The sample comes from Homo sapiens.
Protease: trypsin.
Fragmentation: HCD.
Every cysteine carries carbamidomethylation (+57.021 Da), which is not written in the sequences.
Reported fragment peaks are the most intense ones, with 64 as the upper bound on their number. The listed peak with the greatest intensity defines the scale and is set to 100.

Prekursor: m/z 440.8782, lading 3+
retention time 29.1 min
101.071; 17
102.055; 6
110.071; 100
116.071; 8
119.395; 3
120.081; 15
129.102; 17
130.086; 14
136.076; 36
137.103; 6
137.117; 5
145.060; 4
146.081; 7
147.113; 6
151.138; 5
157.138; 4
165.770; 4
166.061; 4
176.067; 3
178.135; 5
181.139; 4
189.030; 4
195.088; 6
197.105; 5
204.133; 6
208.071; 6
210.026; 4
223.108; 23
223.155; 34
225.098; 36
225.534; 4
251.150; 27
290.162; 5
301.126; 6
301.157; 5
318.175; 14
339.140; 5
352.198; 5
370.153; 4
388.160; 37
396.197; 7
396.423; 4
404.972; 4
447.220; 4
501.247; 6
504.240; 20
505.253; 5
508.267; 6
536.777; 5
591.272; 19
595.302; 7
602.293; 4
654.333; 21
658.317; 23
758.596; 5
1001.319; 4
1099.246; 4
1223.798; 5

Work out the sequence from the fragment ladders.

The precursor at m/z 440.8782 with charge 3+ has a neutral mass of 1319.613 Da.

y ions in order from the C-terminus, measured from water plus a proton (19.018):
y1 147.113: +128.095 = K
y2 204.133: +57.020 = G
y3 318.175: +114.042 = N
y4 447.220: +129.045 = E
y5 504.240: +57.020 = G
y6 591.272: +87.032 = S
What is left from the last y ion to MH+: 729.35 = residues not identified by this step

Beginning at a proton (1.007), read the b ions from the N-terminus:
b 388.160: +387.153 = residues not identified by this step
b 501.247: +113.087 = L/I
b 602.293: +101.046 = T

b 602.293 plus y 591.272 differs from the neutral mass plus two protons by 128.06 = Q

These singly charged ions give only part of the sequence: [387.153]LTQSGENGK. L stands for leucine or isoleucine, which have the same mass.

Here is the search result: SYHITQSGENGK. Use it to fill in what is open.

Gap 387.153 -> SYH (387.154)
Whole peptide: calculated 1319.611 Da, measured 1319.613.

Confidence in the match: strong, 90%
Other candidates: SHYITQSGENGK (very weak, 10%)
Interpreted peaks (first sequence): 147.113 = y1; 204.133 = y2; 318.175 = y3; 447.220 = y4; 504.240 = y5; 591.272 = y6; 388.160 = b3; 501.247 = b4; 602.293 = b5; 129.102 = y1-H2O; 130.086 = y1-NH3; 370.153 = b3-H2O; 223.108 = a2; 145.060 = internal SG; 223.155 = internal HI-CO; 251.150 = internal HI; 352.198 = internal HIT; 101.071 = imm(Q); 102.055 = imm(E); 110.071 = imm(H); 136.076 = imm(Y)